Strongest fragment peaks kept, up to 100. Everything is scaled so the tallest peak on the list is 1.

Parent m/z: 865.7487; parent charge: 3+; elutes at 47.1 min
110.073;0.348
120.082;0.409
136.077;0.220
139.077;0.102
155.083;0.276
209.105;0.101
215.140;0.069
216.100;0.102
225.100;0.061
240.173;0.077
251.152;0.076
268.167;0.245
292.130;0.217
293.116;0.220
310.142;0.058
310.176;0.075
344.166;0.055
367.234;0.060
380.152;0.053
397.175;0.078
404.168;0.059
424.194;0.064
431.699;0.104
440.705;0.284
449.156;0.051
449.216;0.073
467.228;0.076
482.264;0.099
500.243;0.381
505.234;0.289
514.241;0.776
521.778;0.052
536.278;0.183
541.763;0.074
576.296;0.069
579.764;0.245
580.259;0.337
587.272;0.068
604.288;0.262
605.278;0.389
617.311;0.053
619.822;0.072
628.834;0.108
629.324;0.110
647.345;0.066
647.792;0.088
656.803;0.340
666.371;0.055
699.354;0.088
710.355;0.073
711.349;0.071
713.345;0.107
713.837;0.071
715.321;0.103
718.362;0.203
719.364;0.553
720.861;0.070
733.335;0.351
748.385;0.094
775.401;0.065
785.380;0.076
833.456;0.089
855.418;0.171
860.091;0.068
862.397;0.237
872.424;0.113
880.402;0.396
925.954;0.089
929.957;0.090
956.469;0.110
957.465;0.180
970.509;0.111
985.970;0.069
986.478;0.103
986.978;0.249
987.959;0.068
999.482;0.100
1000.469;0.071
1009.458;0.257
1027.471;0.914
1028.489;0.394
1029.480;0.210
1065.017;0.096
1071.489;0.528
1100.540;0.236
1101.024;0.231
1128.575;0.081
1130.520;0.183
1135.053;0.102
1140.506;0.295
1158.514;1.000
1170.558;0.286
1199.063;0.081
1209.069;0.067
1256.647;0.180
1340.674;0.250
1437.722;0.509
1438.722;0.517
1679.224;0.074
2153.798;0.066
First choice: ELSHHEFFMPGLVDTHIHASQY
Match confidence: 0.99
PTMs: none; Theoretical neutral mass: 2594.2012 Da; Precursor mass error: +8.9 ppm; Intensity explained: 73%; Source protein: Guanine deaminase (GDA, Q9Y2T3); Protein positions: 67-88; Precursor neutral mass: 2594.224 Da; Order taken from the database: E1-H4, H18-A19, Q21-Y22
Peak assignments:
1158.51: b9
1027.47: b8
514.24: b8^2
719.36: y13^2
1071.49: y9
1438.72: y13 iso1
1437.72: y13
120.08: imm(F)
880.40: b7
605.28: y5
733.34: b6
110.07: imm(H)
656.80: b11^2
1140.51: b9-18
505.23: b8-18^2
1170.56: y10
440.71: b7^2
155.08: int PG
604.29: b5
1009.46: b8-18
1340.67: y12
986.98: b17-18^2
268.17: int PGL
579.76: b9^2
862.40: b7-18
293.12: y2-17
136.08: imm(Y)
292.13: y2-18
718.36: y6
1130.52: a9
855.42: y7
956.47: y8
713.35: b12^2
431.70: b7-18^2
715.32: b6-18
216.10: int SQ
209.11: int HA
999.48: a8
482.26: int PGLVD
1065.02: y18^2
647.79: b11-18^2
1199.06: b21-17^2
397.18: y3
467.23: b4
251.15: int HI
710.36: y13-18^2
449.22: b4-18
576.30: a5
215.14: a2
987.96: y17-17^2
587.27: y5-18
424.19: int EFF
225.10: int SH
367.23: int PGLV
404.17: int HHE
310.14: y2
380.15: y3-17

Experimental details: Sample from Homo sapiens. These are HCD spectra.